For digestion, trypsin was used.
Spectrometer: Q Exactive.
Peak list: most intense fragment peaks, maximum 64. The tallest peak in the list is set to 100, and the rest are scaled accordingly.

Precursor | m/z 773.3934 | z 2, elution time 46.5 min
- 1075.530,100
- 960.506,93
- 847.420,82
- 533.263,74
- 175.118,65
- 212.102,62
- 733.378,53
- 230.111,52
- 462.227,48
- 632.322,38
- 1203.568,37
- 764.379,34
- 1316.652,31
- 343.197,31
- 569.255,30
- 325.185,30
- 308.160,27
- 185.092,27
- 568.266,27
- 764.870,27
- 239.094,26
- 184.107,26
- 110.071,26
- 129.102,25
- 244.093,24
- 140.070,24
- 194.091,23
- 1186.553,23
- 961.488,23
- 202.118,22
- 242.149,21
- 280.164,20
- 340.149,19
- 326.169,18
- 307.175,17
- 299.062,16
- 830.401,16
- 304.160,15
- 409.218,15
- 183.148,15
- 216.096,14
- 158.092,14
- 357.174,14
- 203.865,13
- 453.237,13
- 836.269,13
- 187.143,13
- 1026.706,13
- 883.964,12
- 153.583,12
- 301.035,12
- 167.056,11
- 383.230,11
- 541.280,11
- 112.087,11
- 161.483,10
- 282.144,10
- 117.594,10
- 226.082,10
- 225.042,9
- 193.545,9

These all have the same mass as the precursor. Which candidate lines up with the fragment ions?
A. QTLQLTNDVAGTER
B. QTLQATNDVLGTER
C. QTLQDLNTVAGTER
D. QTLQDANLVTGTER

C fits best. The b and y ion matches total 7 for A, 6 for B, 10 for C and 7 for D.

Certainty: 0.99
Assigned peaks: 112.09 (imm(R-NH3)); 158.09 (y1-NH3); 175.12 (y1); 202.12 (a2); 212.10 (b2-H2O); 216.10 (internal NT); 230.11 (b2); 242.15 (internal LQ); 244.09 (internal QD); 304.16 (y2); 325.19 (b3-H2O); 326.17 (b3-NH3); 343.20 (b3); 357.17 (internal LQD); 462.23 (y4); 533.26 (y5); 568.27 (b5-H2O); 569.26 (b5-NH3); 733.38 (y7); 764.38 (parent-H2O²⁺); 830.40 (y8-NH3); 847.42 (y8); 960.51 (y9); 1075.53 (y10); 1186.55 (y11-NH3)